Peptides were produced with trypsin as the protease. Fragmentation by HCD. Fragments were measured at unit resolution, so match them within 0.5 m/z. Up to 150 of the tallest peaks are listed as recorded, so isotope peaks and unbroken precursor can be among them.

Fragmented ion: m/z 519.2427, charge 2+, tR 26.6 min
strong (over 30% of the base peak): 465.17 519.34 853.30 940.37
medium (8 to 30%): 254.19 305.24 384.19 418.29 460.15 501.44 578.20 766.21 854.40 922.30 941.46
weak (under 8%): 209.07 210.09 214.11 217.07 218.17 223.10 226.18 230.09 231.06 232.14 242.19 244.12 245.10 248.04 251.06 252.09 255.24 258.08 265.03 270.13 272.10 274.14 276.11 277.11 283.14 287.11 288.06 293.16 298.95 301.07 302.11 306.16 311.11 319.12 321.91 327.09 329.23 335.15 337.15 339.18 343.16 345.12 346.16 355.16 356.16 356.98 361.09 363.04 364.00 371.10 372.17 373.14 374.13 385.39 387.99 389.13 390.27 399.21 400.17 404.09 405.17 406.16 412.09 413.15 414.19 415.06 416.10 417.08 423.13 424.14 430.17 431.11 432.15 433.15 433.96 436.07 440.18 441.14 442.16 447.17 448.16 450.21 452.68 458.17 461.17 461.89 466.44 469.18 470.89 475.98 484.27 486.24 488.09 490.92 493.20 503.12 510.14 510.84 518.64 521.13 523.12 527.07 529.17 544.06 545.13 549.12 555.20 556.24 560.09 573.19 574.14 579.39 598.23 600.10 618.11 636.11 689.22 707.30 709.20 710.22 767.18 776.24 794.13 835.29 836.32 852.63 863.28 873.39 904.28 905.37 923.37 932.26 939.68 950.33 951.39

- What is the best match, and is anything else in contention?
  PSSGMIC(cam)SAK (confidence 99%)

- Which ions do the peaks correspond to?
    218.17 y2
  254.19 b3-H2O
  272.10 b3
  287.11 y3-H2O
  301.07 a4
  305.24 y3
  311.11 b4-H2O
  329.23 b4
  418.29 y8-H2O^2+
  432.15 a5
  442.16 b5-H2O
  447.17 y4-H2O
  448.16 y4-NH3
  460.15 b5
  461.17 b5 M+1
  465.17 y4
  573.19 b6
  574.14 b6 M+1
  578.20 y5
  579.39 y5 M+1
  709.20 y6
  710.22 y6 M+1
  766.21 y7
  767.18 y7 M+1
  835.29 y8-H2O
  836.32 y8-H2O M+1
  853.30 y8
  854.40 y8 M+1
  863.28 a9
  922.30 y9-H2O
  940.37 y9
  941.46 y9 M+1

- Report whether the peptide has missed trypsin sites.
  No missed sites.